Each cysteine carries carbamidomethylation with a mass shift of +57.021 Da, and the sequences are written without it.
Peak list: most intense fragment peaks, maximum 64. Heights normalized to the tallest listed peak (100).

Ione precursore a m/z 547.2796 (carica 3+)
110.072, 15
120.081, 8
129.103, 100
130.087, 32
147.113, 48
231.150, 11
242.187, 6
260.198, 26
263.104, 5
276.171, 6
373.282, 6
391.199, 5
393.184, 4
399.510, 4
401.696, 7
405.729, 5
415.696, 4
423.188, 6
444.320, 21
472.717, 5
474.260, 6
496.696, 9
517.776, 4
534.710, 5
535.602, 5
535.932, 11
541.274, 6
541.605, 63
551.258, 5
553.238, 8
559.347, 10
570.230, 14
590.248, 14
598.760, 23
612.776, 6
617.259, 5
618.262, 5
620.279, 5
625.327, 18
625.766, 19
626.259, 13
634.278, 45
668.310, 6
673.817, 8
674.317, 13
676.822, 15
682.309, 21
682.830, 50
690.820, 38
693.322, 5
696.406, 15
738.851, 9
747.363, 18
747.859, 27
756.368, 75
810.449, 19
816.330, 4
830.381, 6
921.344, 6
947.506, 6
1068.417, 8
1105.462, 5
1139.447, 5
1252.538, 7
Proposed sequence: KFDTNSHNHDALLK
Confidence: 99%
PTMs: none
Theoretical neutral mass: 1638.8114 Da
Precursor error: +3.4 ppm
Cleavages seen: 12 of 13
Identified fragments: y1 at 147.113 | y2 at 260.198 | y3 at 373.282 | y4 at 444.320 | y5 at 559.347 | y6 at 696.406 | y7 at 810.449 | y7(2+) at 405.729 | y8 at 947.506 | y8(2+) at 474.260 | y9(2+) at 517.776 | y12(2+) at 682.830 | y13(2+) at 756.368 | b2 at 276.171 | b3 at 391.199 | b6 at 693.322 | b7 at 830.381 | b7(2+) at 415.696 | b8(2+) at 472.717 | b10(2+) at 598.760 | b11(2+) at 634.278 | b12(2+) at 690.820 | b13(2+) at 747.363 | y1-18 at 129.103 | y1-17 at 130.087 | y2-18 at 242.187 | y12-17(2+) at 674.317 | y13-17(2+) at 747.859 | b10-17(2+) at 590.248 | b11-17(2+) at 625.766 | b12-17(2+) at 682.309 | b13-17(2+) at 738.851 | p-18(3+) at 541.274 | p-17(3+) at 541.605 | internal FD at 263.104 | immonium H at 110.072 | immonium F at 120.081

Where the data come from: Derived from Homo sapiens. The fragmentation method was HCD.